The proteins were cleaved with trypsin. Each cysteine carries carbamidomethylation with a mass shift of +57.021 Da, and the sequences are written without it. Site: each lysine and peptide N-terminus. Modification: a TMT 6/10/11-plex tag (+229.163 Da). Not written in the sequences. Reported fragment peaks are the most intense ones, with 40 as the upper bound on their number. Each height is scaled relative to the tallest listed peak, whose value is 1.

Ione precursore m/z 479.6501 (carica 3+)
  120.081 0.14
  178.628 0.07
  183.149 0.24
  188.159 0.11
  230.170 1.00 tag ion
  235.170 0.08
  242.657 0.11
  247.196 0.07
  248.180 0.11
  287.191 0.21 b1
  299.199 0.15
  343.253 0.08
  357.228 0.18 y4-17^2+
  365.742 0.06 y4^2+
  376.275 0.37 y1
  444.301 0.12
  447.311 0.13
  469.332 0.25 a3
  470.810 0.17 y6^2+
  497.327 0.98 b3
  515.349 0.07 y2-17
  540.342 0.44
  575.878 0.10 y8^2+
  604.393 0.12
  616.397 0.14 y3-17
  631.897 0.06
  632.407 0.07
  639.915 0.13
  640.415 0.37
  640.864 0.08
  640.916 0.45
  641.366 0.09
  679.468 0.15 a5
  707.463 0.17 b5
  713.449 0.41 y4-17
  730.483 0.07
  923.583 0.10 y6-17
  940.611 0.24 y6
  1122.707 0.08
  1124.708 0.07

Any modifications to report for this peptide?
No, none.

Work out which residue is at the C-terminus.
Lysine, i.e. K.

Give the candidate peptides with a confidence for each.
GPIPLPTRK - 99%

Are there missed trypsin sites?
1, on the C-terminal side of R8.

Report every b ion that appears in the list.
b1, b3 and b5.

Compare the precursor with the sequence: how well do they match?
The computed m/z is 479.6500; the error is therefore +0.3 ppm.

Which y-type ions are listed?
y1, y4, y6 and y8.